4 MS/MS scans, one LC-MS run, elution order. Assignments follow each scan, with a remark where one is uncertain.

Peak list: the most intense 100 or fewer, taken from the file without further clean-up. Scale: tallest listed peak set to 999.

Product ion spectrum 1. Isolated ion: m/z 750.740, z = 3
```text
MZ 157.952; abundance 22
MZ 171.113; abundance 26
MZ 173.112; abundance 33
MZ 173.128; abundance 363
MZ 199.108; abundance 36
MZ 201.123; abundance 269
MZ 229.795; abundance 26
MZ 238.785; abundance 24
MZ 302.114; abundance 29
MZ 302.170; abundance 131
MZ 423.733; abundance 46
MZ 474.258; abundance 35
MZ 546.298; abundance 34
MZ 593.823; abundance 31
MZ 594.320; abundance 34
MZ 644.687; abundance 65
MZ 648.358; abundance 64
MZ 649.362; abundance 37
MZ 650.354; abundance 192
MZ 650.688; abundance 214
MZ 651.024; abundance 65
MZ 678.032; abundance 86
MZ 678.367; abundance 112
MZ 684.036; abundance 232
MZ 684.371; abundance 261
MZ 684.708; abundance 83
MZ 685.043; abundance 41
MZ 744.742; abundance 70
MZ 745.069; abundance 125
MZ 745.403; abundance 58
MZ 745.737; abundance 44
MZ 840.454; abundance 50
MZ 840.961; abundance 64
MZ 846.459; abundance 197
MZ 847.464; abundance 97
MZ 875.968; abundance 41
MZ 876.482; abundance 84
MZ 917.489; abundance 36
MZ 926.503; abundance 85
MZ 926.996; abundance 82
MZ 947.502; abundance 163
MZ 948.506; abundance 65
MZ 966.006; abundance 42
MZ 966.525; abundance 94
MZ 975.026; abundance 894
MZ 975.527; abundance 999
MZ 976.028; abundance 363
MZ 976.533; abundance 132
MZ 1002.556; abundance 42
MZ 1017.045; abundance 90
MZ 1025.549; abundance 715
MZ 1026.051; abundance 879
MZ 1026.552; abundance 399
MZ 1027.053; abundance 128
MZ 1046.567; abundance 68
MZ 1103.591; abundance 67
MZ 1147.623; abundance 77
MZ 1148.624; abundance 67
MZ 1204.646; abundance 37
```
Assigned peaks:
648.36: y6
846.46: y8 +PT
423.73: y8^2+
947.50: y9 +T
474.26: y9^2+
1046.57: y10 +V
1147.62: y11 +T
840.45: y16^2+
875.97: y17^2+ +A
926.50: y18^2+ +T
975.03: y19^2+ +P
650.35: y19^3+
1025.55: y20^2+ +T
684.04: y20^3+
201.12: b2 +TV
302.17: b3 +T
1103.59: b11
1204.65: b12 +T
917.49: y18-H2O^2+
966.01: y19-H2O^2+
966.53: y19-NH3^2+
1017.05: y20-NH3^2+
593.82: b12-H2O^2+
594.32: b12-NH3^2+
173.13: a2
744.74: precursor-H2O^3+
745.07: precursor-NH3^3+
171.11: TP-CO internal
199.11: TP internal
649.36: y6 13C
650.69: y19^3+ 13C
651.02: y19^3+ 13C2
684.37: y20^3+ 13C
684.71: y20^3+ 13C2
685.04: y20^3+ 13C3
745.40: precursor-NH3^3+ 13C
745.74: precursor-NH3^3+ 13C2
840.96: y16^2+ 13C
847.46: y8 13C
948.51: y9 13C
975.53: y19^2+ 13C
976.03: y19^2+ 13C2
976.53: y19^2+ 13C3
1026.05: y20^2+ 13C
1026.55: y20^2+ 13C2
1027.05: y20^2+ 13C3
1148.62: y11 13C
Hits:
* TVTPTATTTTKTVTPTPTTTTK [0.90]
Mods: none
Calculated monoisotopic mass: 2249.2002 Da

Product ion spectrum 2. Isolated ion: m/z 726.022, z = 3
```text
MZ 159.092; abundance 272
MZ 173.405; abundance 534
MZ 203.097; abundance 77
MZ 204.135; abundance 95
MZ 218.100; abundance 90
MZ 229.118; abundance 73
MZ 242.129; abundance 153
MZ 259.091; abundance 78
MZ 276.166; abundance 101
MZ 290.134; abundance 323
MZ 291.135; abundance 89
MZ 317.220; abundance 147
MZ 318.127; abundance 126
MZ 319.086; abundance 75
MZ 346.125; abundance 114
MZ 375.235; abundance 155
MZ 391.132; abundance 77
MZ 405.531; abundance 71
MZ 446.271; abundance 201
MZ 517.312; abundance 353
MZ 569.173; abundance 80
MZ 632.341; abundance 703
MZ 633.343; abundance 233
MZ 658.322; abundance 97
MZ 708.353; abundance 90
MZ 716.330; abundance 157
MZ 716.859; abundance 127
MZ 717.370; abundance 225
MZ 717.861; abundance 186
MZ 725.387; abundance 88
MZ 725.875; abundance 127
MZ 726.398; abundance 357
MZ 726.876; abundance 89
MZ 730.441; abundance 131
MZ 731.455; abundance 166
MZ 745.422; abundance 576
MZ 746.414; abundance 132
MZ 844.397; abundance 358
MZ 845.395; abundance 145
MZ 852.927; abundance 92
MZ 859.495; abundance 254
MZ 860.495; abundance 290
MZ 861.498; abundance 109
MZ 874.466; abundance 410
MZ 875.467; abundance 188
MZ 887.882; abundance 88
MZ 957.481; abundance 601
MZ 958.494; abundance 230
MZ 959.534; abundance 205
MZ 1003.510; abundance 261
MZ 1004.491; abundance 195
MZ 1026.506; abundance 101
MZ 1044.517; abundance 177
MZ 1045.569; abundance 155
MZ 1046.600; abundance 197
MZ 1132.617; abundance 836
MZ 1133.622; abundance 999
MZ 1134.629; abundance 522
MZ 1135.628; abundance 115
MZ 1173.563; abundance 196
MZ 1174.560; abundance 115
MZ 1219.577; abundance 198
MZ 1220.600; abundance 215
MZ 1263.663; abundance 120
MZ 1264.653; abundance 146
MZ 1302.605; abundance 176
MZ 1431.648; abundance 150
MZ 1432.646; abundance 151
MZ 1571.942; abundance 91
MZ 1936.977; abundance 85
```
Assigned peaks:
276.17: y2 +TR
375.24: y3 +V
446.27: y4 +A
517.31: y5 +A
632.34: y6 +D
745.42: y7 +L
874.47: y8 +E
1003.51: y9 +E
1219.58: y11 +SE
658.32: b6
844.40: b7 +W
957.48: b8 +L
1044.52: b9 +S
1173.56: b10 +E
1302.61: b11 +E
1431.65: b12 +E
716.33: b12^2+
1026.51: b9-H2O
229.12: LD internal
259.09: EE internal
346.13: SEE internal
159.09: immonium W
633.34: y6 13C
845.40: b7 13C
875.47: y8 13C
1174.56: b10 13C
1432.65: b12 13C
Hits:
* LSDRGEWLSEEELDAAVTR [0.99]
Mods: none
Calculated monoisotopic mass: 2175.0444 Da

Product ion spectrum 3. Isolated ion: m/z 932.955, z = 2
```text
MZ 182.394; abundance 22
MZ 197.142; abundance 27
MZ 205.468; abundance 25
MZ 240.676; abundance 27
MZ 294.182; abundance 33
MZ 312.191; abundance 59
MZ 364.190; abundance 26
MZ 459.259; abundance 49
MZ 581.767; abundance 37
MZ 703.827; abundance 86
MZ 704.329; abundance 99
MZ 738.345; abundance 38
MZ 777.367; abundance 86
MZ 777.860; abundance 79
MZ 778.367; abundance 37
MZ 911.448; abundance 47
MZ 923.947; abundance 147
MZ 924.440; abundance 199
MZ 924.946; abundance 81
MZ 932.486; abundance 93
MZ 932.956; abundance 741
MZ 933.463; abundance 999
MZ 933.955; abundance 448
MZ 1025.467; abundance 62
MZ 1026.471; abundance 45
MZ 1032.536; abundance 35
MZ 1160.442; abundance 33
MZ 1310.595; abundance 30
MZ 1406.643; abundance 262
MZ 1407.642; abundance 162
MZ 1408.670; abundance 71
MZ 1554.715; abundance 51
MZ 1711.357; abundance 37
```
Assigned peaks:
738.35: y6
1025.47: y8 +TW
581.77: y9^2+ +H
1406.64: y11 +PF
703.83: y11^2+
777.37: y12^2+ +F
312.19: b3 +TPI
459.26: b4 +F
294.18: b3-H2O
1408.67: b12-H2O
923.95: precursor-H2O^2+
924.44: precursor-NH3^2+
932.96: precursor^2+
704.33: y11^2+ 13C
924.95: precursor-NH3^2+ 13C
933.46: precursor^2+ 13C
1026.47: y8 13C
1407.64: y11 13C
Hits:
* TPIFPFHTWSPDTYR [0.90]
Mods: none
Calculated monoisotopic mass: 1863.8944 Da

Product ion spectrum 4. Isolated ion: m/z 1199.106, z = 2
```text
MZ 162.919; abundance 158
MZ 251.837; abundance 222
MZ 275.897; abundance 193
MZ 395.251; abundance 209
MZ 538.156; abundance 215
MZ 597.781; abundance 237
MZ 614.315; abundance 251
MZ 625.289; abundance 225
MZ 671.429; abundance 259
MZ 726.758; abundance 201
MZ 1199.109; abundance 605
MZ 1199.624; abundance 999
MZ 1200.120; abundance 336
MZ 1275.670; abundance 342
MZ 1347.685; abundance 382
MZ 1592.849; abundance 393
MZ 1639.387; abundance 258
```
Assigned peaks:
671.43: y6
1275.67: y12
1592.85: y15 +FVA
1199.11: precursor^2+
Hits:
* YGLGADEVFVAAAFADEGPTIKR [0.60]

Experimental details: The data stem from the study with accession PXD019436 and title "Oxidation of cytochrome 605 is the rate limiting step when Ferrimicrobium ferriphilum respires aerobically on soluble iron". The sample was sourced from Ferrimicrobium acidiphilum DSM 19497. Recorded for this sample: strain: DSM 19497; material: cells. Digested with trypsin. MS instrument: Orbitrap Fusion | fragmentation: HCD.